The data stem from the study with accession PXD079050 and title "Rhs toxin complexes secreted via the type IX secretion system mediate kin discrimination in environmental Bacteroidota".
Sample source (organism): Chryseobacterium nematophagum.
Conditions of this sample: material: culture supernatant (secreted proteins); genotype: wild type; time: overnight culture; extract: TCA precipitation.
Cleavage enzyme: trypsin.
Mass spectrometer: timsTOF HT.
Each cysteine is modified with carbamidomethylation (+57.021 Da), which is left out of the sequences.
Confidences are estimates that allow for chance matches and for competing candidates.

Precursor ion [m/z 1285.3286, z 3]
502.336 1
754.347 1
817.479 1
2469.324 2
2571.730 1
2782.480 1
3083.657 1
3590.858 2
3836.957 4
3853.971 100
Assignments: y5 = 502.336, y8 = 817.479, y23 = 2469.324, y26 = 2782.480, b7-H2O = 754.347, precursor = 3853.971
Peptide: TYSYSGLAQTVVDGKNTLVLDTEYAYIALSDKGVAK [tentative, 60%]
Precursor neutral mass: 3852.964 Da